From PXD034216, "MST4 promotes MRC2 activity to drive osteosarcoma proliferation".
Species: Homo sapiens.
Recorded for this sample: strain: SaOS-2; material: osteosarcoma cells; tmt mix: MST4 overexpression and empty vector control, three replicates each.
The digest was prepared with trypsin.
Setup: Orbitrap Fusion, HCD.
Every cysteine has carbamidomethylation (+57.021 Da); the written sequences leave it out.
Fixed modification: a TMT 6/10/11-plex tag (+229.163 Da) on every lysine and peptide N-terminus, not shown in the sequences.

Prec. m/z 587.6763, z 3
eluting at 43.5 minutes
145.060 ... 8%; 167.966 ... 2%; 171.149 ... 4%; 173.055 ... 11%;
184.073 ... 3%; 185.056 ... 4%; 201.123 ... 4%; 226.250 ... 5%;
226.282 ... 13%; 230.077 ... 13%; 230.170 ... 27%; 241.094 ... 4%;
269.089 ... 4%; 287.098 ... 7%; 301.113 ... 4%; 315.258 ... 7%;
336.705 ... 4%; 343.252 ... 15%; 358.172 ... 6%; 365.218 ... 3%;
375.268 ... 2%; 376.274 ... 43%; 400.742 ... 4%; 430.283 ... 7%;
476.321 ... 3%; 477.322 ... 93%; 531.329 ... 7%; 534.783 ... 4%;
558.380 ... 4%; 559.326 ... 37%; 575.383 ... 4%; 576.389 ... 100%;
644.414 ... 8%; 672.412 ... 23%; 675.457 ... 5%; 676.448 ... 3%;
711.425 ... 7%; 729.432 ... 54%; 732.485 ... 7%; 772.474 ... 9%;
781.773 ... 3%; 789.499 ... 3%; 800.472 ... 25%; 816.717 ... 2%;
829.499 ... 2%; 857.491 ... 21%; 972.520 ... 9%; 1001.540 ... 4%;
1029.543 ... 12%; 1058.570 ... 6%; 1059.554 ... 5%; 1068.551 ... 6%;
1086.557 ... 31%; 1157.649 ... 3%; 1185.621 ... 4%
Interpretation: ISELGAGN[Deamidated]GGVVTK
P(correct): 99%
Could also be: none in contention
Modifications: deamidation on N8
Matched intensity: 88%
Backbone bonds with an ion: 13 of 13
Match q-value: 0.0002
Organism: Homo sapiens
Precursor neutral mass: 1760.007 Da
Order not fixed by the main ion series: none
Ions assigned:
y1 376.27
y2 477.32
y3 576.39
y4 675.46
y5 732.49
y6 789.50
b1 343.25
b2 430.28
b3 559.33
b4 672.41
b5 729.43
b6 800.47
b7 857.49
b8 972.52
b9 1029.54
b10 1086.56
b11 1185.62
y3-H2O 558.38
y6-NH3 772.47
b5-H2O 711.43
b10-H2O 1068.55
a1 315.26
a3 531.33
a4 644.41
a7 829.50
a9 1001.54
a10 1058.57
int(GN[Deamidated]-CO) 145.06
int(GN[Deamidated]) 173.06
int(VT) 201.12
int(GN[Deamidated]G) 230.08
int(GN[Deamidated]GG) 287.10
int(GAGN[Deamidated]) 301.11
whole tag 230.17